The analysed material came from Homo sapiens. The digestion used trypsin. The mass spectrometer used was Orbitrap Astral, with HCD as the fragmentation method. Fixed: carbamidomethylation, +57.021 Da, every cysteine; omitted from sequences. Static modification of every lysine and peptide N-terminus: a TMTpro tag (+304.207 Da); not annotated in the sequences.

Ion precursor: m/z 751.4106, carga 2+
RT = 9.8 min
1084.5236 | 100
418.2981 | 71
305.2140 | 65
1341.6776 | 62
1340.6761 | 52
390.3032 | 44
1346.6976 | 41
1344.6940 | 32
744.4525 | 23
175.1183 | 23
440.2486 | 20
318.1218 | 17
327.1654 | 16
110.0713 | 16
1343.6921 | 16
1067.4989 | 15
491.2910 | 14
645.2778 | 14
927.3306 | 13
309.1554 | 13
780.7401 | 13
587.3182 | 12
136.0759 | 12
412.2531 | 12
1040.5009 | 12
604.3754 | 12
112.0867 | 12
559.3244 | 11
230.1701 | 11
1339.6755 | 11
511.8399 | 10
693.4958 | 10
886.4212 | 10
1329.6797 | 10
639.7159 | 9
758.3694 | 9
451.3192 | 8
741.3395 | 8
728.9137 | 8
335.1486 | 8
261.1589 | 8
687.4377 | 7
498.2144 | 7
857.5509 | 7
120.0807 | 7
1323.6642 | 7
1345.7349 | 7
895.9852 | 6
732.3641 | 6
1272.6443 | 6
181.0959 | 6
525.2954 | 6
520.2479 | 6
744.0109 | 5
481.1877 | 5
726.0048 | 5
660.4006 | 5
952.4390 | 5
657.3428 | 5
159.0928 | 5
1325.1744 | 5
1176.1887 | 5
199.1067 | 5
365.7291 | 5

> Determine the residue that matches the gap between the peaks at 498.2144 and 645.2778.
The observed gap, 147.0634, agrees with the residue mass of phenylalanine (F), 147.0684.

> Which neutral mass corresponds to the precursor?
With 1.00728 as the proton mass, (m/z − 1.00728) × 2 = 1500.807 Da.

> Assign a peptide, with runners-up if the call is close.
{"IPTQLFYCR": "very high"}

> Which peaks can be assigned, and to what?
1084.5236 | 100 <y8>
418.2981 | 71 <b1>
305.2140 | 65 <tag ion>
1341.6776 | 62 <unassigned>
1340.6761 | 52 <unassigned>
390.3032 | 44 <a1>
1346.6976 | 41 <unassigned>
1344.6940 | 32 <unassigned>
744.4525 | 23 <b4>
175.1183 | 23 <y1>
440.2486 | 20 <int PTQL>
318.1218 | 17 <y2-NH3>
327.1654 | 16 <int PTQ>
110.0713 | 16 <unassigned>
1343.6921 | 16 <unassigned>
1067.4989 | 15 <y8-NH3>
491.2910 | 14 <unassigned>
645.2778 | 14 <y4>
927.3306 | 13 <unassigned>
309.1554 | 13 <int PTQ-H2O>
780.7401 | 13 <unassigned>
587.3182 | 12 <int PTQLF>
136.0759 | 12 <immonium Y>
412.2531 | 12 <unassigned>
1040.5009 | 12 <unassigned>
604.3754 | 12 <unassigned>
112.0867 | 12 <immonium R-NH3>
559.3244 | 11 <unassigned>
230.1701 | 11 <unassigned>
1339.6755 | 11 <unassigned>
511.8399 | 10 <unassigned>
693.4958 | 10 <unassigned>
886.4212 | 10 <y6>
1329.6797 | 10 <unassigned>
639.7159 | 9 <unassigned>
758.3694 | 9 <y5>
451.3192 | 8 <unassigned>
741.3395 | 8 <y5-NH3>
728.9137 | 8 <unassigned>
335.1486 | 8 <y2>
261.1589 | 8 <unassigned>
687.4377 | 7 <unassigned>
498.2144 | 7 <y3>
857.5509 | 7 <b5>
120.0807 | 7 <immonium F>
1323.6642 | 7 <unassigned>
1345.7349 | 7 <unassigned>
895.9852 | 6 <unassigned>
732.3641 | 6 <unassigned>
1272.6443 | 6 <unassigned>
181.0959 | 6 <unassigned>
525.2954 | 6 <unassigned>
520.2479 | 6 <unassigned>
744.0109 | 5 <unassigned>
481.1877 | 5 <y3-NH3>
726.0048 | 5 <unassigned>
660.4006 | 5 <unassigned>
952.4390 | 5 <unassigned>
657.3428 | 5 <unassigned>
159.0928 | 5 <unassigned>
1325.1744 | 5 <unassigned>
1176.1887 | 5 <unassigned>
199.1067 | 5 <unassigned>
365.7291 | 5 <unassigned>

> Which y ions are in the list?
y1, y2, y3, y4, y5, y6 and y8.

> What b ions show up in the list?
b1, b4 and b5.

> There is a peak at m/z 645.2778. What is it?
That's y4 at m/z 645.2778, in other words the last 4 residues (FYCR), charge 1+.

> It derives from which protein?
Volume-regulated anion channel subunit LRRC8A (LRRC8A, Q8IWT6), residues 677 to 685.